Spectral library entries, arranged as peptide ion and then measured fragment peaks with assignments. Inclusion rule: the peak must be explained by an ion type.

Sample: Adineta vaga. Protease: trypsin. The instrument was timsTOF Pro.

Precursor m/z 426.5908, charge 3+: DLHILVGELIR
227.175 [4] = internal IL
251.152 [9] = internal LH
271.181 [3] = y2-NH3
288.200 [5] = y2
348.164 [9] = b3-H2O
366.180 [56] = b3
384.263 [2] = y3-NH3
401.289 [41] = y3
451.265 [7] = a4
479.262 [61] = b4
512.319 [21] = y4-H2O
530.331 [15] = y4
564.352 [5] = a5
587.352 [100] = y5
592.346 [33] = b5
686.419 [18] = y6
691.414 [7] = b6
748.430 [2] = b7
877.480 [3] = b8
P(correct): 99%

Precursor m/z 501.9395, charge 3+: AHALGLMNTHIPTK
209.102 [45] = b2
242.150 [11] = internal ALG
248.158 [16] = y2
280.141 [32] = b3
345.214 [100] = y3
353.157 [32] = internal NTH
379.208 [15] = internal HALG
446.723 [22] = b9-NH3++
450.246 [59] = b5
458.295 [17] = y4
466.241 [38] = internal NTHI
471.242 [21] = y8++
523.767 [42] = b10++
535.334 [45] = a6
545.323 [17] = b6-H2O
547.302 [12] = y10-H2O++
563.332 [81] = b6
580.296 [30] = b11++
595.359 [61] = y5
612.846 [23] = y11++
648.364 [36] = y12++
676.354 [26] = b7-H2O
694.377 [37] = b7
696.404 [31] = y6
792.429 [44] = y7-H2O
808.402 [17] = b8
810.449 [72] = y7
892.435 [16] = b9-NH3
923.472 [11] = y8-H2O
941.483 [36] = y8
1111.593 [19] = y10
1415.752 [63] = y13-NH3
P(correct): 99%

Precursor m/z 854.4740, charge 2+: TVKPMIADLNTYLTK
342.182 [1] = internal PMI
426.270 [2] = b4
524.308 [2] = y4
557.314 [2] = b5
625.354 [1] = y5
670.388 [1] = b6
739.401 [3] = y6
745.405 [2] = y13-H2O++
852.484 [3] = y7
967.508 [4] = y8
1038.549 [10] = y9
1151.627 [2] = y10
1282.651 [2] = y11
1379.727 [28] = y12
1507.818 [30] = y13
1707.937 [100] = precursor
P(correct): 99%

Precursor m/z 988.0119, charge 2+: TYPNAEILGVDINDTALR
265.121 [2] = b2
412.185 [4] = internal PNAE
460.287 [3] = y4
476.218 [2] = b4
525.268 [14] = internal PNAEI
547.254 [3] = b5
575.310 [3] = y5
658.287 [6] = b6-H2O
676.301 [9] = b6
689.354 [5] = y6
761.387 [2] = a7
771.372 [3] = b7-H2O
772.346 [3] = b7-NH3
772.371 [3] = b7-H2O isotope
789.377 [12] = b7
802.441 [6] = y7
847.448 [2] = y16-NH3++
874.469 [1] = a8
884.448 [7] = b8-H2O
902.461 [10] = b8
917.470 [20] = y8
959.481 [2] = b9
1016.539 [5] = y9
1058.548 [3] = b10
1073.560 [30] = y10
1186.646 [16] = y11
1299.725 [3] = y12
1428.766 [3] = y13
1693.884 [4] = y16-NH3
1710.904 [100] = y16
1873.970 [6] = y17
P(correct): 99%